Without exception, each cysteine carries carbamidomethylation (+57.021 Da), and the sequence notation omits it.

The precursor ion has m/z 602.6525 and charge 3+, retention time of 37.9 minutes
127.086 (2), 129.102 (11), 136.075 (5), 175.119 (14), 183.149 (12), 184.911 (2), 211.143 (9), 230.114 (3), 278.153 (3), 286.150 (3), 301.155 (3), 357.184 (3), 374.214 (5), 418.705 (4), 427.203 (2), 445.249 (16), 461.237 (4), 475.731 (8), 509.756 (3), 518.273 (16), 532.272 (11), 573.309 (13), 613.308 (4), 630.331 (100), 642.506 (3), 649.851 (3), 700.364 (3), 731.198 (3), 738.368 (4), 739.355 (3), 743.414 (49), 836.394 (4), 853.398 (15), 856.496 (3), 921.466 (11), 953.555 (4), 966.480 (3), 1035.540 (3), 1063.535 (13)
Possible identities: {"INHK[GG]MDPLIGQAAQR": "99%"}
PTMs: a diglycine remnant of ubiquitin on K4
Elemental formula: C76H128N26O23S
Matched intensity: 76%
Backbone bonds with an ion: 9 of 14
Protein: Protein BTG1 (Btg1, P62325)
Precursor neutral mass: 1804.936 Da
Order taken from the database: I1-M5, A13-Q14
Identified fragments:
- 175.12: y1
- 183.15: internal PL-CO
- 211.14: internal PL
- 286.15: y2-NH3
- 357.18: y3-NH3
- 374.21: y3
- 427.20: b6++
- 445.25: y4
- 475.73: b7++
- 532.27: b8++
- 573.31: y5
- 613.31: y6-NH3
- 630.33: y6
- 738.37: b5
- 743.41: y7
- 853.40: b6
- 856.50: y8
- 953.56: y9
- 1035.54: a8
- 1063.54: b8

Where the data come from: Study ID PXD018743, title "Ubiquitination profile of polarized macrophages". The sample was obtained from Mus musculus. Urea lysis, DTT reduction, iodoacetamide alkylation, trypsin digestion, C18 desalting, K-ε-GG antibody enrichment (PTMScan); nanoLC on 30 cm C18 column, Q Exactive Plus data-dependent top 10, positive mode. Conditions of this sample: material: macrophages; treatment: vehicle (PBS); extract: K-ε-GG ubiquitin remnant peptide enrichment. Digestion protease: trypsin. The experiment used HCD for fragmentation.